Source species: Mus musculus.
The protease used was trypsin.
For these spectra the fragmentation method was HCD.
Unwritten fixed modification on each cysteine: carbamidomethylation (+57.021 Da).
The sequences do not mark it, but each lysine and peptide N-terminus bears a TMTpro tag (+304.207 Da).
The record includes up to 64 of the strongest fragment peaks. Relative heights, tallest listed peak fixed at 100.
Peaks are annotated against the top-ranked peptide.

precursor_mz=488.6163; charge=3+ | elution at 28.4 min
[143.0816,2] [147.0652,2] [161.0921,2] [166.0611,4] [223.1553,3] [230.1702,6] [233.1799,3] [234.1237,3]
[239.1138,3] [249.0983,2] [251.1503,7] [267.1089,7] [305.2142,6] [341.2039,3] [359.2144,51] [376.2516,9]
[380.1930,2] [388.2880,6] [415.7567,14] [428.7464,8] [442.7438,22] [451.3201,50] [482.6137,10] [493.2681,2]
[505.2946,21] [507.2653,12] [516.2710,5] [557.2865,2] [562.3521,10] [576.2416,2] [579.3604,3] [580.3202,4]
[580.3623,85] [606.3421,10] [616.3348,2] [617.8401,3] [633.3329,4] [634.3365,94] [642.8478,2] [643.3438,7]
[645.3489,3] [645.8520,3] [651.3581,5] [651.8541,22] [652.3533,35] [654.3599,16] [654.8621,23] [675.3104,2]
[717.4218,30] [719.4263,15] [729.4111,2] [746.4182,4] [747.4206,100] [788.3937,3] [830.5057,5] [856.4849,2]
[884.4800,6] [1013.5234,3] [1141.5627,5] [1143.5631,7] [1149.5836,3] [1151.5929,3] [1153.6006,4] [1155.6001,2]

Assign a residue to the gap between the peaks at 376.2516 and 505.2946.
The observed gap, 129.0430, agrees with the residue mass of glutamate (E), 129.0426.

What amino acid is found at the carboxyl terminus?
Lysine (K)

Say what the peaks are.
  451.3201 y_1 +K
  580.3623 y_2 +E
  717.4218 y_3 +H
  359.2144 y_3++
  830.5057 y_4 +L
  415.7567 y_4++
  376.2516 b_1 +A
  505.2946 b_2 +E
  634.3365 b_3 +E
  747.4206 b_4 +L
  884.4800 b_5 +H
  442.7438 b_5++
  1013.5234 b_6 +E
  507.2653 b_6++
  562.3521 y_2-H2O
  729.4111 b_4-H2O
  606.3421 a_3
  719.4263 a_4
  856.4849 a_5
  482.6137 precursor-H2O+++
  223.1553 internal LH-CO
  239.1138 internal HE-CO
  249.0983 internal HE-H2O
  251.1503 internal LH
  267.1089 internal HE
  380.1930 internal ELH
  305.2142 whole tag

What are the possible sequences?
AEELHEK [very strong]